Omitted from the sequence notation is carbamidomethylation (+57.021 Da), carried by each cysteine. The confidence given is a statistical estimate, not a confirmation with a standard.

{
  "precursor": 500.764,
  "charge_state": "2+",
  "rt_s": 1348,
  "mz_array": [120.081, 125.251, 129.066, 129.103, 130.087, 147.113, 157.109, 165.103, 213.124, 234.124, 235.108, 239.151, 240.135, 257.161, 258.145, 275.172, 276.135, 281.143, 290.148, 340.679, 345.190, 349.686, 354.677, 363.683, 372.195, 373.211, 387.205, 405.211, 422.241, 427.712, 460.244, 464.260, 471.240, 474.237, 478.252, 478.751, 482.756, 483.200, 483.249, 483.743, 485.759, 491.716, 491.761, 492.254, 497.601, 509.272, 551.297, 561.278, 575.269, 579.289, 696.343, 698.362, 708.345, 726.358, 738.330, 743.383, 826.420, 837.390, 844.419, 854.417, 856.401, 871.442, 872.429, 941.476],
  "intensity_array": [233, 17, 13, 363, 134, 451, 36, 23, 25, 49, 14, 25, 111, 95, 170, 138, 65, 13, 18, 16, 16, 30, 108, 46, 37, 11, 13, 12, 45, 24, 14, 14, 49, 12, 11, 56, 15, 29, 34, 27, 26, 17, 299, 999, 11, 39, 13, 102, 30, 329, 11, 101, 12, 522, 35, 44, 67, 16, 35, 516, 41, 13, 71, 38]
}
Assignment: RTSFSFQK
Probability: 0.99
Close rivals: none
Modified residues: none
Chemical formula: C45H69N13O13
Explained intensity: 84%
Bonds covered: 7 of 7
Measured neutral mass: 999.513 Da
Residues the ladder does not order: none
Fragment annotation:
492.254,b4
726.358,b6
854.417,b7
147.113,y1
129.103,y1-H2O
579.289,b5
491.761,prec-H2O^2
120.081,F immonium
258.145,y2-NH3
275.172,y2
130.087,y1-NH3
354.677,b6-H2O^2
561.278,b5-H2O
698.362,a6
257.161,y2-H2O
826.420,y7-H2O
276.135,int(FQ)
363.683,b6^2
422.241,y3
509.272,y4
372.195,y6^2
844.419,y7
427.712,b7^2
290.148,b5^2
837.390,b7-NH3
345.190,b3
464.260,a4
235.108,int(SF)
551.297,a5
281.143,b5-H2O^2
405.211,y3-NH3
708.345,b6-H2O
Likely co-fragmented peptide: NFYDSPEK, charge 2, m/z 500.22; its peaks: y3 373.211, y4 460.244, y5 575.269, y6 738.330

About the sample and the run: Fragmentation mode: HCD. Source: synthetic peptides.